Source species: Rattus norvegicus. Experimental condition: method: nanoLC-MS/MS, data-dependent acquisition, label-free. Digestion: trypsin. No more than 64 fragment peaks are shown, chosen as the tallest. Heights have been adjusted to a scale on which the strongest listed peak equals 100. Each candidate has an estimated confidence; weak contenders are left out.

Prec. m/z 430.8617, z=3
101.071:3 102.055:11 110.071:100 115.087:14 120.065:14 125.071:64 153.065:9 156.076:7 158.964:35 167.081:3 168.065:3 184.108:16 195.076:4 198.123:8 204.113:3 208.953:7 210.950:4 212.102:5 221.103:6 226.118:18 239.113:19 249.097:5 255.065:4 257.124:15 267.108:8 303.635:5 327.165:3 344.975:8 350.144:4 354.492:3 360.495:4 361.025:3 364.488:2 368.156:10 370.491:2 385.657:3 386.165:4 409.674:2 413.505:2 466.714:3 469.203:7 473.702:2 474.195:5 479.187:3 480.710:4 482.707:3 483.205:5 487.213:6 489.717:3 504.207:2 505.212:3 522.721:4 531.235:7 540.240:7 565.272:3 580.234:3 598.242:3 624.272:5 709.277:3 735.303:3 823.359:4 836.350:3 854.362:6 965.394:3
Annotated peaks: 120.065 y1; 257.124 y2; 386.165 y3; 487.213 y4; 624.272 y5; 854.362 y7; 540.240 y9 2+; 360.495 y9 3+; 212.102 b2; 102.055 y1-H2O; 239.113 y2-H2O; 368.156 y3-H2O; 469.203 y4-H2O; 303.635 y5-H2O 2+; 735.303 y6-H2O; 836.350 y7-H2O; 965.394 y8-NH3; 482.707 y8-H2O 2+; 483.205 y8-NH3 2+; 531.235 y9-H2O 2+; 195.076 b2-NH3; 184.108 a2; 198.123 PQ-CO internal; 226.118 PQ internal; 249.097 EH-H2O internal; 267.108 EH internal; 327.165 PQT internal; 505.212 HTEH internal; 101.071 Imm-Q; 110.071 Imm-H
Interpretation: NPPQTEHTEHT (almost certain, 99%)
PTMs: none | Elemental formula: C53H79N17O21 | Theoretical neutral mass: 1289.5636 Da | Measured neutral mass: 1289.563 Da